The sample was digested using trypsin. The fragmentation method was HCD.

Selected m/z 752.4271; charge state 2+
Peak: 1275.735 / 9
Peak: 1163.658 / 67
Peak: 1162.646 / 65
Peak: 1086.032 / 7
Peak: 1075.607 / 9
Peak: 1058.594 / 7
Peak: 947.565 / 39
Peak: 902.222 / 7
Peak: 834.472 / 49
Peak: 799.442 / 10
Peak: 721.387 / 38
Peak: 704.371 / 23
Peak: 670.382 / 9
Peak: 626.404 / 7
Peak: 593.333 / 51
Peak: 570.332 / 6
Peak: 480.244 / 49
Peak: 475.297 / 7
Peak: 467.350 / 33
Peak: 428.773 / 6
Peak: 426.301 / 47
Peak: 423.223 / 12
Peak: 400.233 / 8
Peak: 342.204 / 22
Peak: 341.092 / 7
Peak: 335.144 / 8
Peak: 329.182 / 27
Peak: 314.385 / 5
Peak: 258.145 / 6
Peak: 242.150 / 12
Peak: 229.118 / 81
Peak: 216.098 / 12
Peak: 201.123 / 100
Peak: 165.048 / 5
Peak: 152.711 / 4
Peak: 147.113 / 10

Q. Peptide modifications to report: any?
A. The answer is no.

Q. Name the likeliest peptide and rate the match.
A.
#1 DLISQLIQLGFEK	secure

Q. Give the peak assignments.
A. a(2) = 201.123, b(2) = 229.118, y(10) isotope = 1163.658, y(10) = 1162.646, y(5) = 593.333, y(7) = 834.472, y(4) = 480.244, y(8) = 947.565, y(6) = 721.387, internal ISQ = 329.182, y(6)-NH3 = 704.371, b(3) = 342.204, internal QL = 242.150, internal SQ = 216.098, y(3) = 423.223, y(1) = 147.113, b(6) = 670.382, y(9) = 1075.607, y(11) = 1275.735, y(9)-NH3 = 1058.594, y(2)-H2O = 258.145

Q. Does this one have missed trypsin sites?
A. None.